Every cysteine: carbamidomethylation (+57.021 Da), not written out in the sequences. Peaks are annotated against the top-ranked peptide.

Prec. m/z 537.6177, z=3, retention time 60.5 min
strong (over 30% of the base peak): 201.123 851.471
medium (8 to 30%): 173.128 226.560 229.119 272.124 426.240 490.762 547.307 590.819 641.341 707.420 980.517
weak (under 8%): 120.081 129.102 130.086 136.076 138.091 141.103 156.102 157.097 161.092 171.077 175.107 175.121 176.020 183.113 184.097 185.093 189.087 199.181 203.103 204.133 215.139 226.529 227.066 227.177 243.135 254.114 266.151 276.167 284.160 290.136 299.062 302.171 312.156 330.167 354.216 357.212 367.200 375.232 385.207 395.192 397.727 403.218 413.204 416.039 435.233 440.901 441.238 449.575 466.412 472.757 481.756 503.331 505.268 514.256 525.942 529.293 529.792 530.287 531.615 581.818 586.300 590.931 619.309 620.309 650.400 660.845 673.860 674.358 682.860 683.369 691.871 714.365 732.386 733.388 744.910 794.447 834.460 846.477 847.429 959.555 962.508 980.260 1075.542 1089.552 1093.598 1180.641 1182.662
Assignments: 120.081 is imm F, 161.092 is int(TS-CO), 171.077 is int(TS-H2O), 175.107 is int(TT-CO), 175.121 is y1, 185.093 is int(TT-H2O), 189.087 is int(TS), 201.123 is a2, 203.103 is int(TT), 215.139 is int(LT), 229.119 is b2, 243.135 is int(LE), 272.124 is int(TTS-H2O), 276.167 is y2, 290.136 is int(TTS), 302.171 is a3, 312.156 is b3-H2O, 330.167 is b3, 354.216 is y6++, 375.232 is y3, 397.727 is y7++, 403.218 is int(LTTS), 413.204 is b4-H2O, 426.240 is y8++, 481.756 is y9-H2O++, 490.762 is y9++, 503.331 is y4, 531.615 is prec-H2O+++, 547.307 is y10++, 581.818 is y11-H2O++, 590.819 is y11++, 641.341 is y12++, 650.400 is y5, 682.860 is y13-H2O++, 691.871 is y13++, 707.420 is y6, 794.447 is y7, 834.460 is y8-NH3, 851.471 is y8, 962.508 is y9-H2O, 980.517 is y9, 1093.598 is y10, 1180.641 is y11
Top candidate: DLTTSLEGSGFKVTR (0.99)
Elemental formula: C69H115N19O25; Error: +0.1 ppm; Bond coverage: 13 of 14; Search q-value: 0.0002; Protein: Alcohol dehydrogenase iron-type/glycerol dehydrogenase GldA domain-containing protein (FOMPIDRAFT_1024639, S8FJF4); Location: 54-68; Measured neutral mass: 1609.831 Da

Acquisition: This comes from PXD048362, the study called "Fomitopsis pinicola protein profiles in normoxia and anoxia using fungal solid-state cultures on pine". Sample: Fomitopsis pinicola. Enzyme used for proteolysis: trypsin. The data come from Orbitrap Exploris 480.